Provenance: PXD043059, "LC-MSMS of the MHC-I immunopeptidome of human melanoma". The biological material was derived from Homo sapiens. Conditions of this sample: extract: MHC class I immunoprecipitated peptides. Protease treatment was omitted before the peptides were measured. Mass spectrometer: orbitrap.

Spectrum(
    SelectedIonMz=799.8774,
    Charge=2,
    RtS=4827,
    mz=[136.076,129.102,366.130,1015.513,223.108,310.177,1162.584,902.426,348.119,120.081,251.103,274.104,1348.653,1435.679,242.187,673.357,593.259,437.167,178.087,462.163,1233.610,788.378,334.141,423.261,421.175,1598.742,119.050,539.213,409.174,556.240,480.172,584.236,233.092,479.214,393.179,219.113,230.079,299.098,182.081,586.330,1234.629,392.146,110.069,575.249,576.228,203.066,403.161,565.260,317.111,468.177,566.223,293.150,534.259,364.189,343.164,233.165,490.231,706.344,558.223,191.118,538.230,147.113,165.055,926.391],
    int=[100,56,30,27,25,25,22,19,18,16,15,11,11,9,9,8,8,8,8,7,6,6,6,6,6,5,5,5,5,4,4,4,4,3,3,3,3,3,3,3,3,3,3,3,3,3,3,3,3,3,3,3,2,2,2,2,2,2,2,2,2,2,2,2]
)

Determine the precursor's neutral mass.
1597.740 Da, obtained as 2 × (m/z − 1.00728).

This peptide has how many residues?
13 residues long.

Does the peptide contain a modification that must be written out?
The answer is no.

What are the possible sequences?
YSDAFLNDSYLKY - very strong

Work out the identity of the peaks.
120.081 [imm. F]; 136.076 [imm. Y]; 182.081 [y1]; 191.118 [internal-AF-CO]; 203.066 [internal-SD]; 219.113 [internal-AF]; 223.108 [a2]; 230.079 [internal-ND]; 233.092 [b2-H2O]; 242.187 [internal-LK]; 251.103 [b2]; 274.104 [internal-SDA]; 293.150 [y2-NH3]; 299.098 [internal-NDS-H2O]; 310.177 [y2]; 317.111 [internal-NDS]; 334.141 [internal-DAF]; 343.164 [internal-LND]; 348.119 [b3-H2O]; 364.189 [internal-SYL]; 366.130 [b3]; 409.174 [a4]; 421.175 [internal-SDAF]; 423.261 [y3]; 437.167 [b4]; 479.214 [internal-DSYL]; 480.172 [internal-NDSY]; 490.231 [internal-FLND]; 556.240 [a5]; 566.223 [b5-H2O]; 584.236 [b5]; 586.330 [y4]; 673.357 [y5]; 788.378 [y6]; 902.426 [y7]; 926.391 [b8]; 1015.513 [y8]; 1162.584 [y9]; 1233.610 [y10]; 1348.653 [y11]; 1435.679 [y12]; 1598.742 [precursor]

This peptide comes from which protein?
Cohesin subunit SA-1 (STAG1, Q8WVM7), residues 322 to 334; the same sequence is also encoded elsewhere (other genes: 1).

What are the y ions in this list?
y1, y2, y3, y4, y5, y6, y7, y8, y9, y10, y11 and y12.

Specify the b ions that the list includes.
b2, b3, b4, b5 and b8.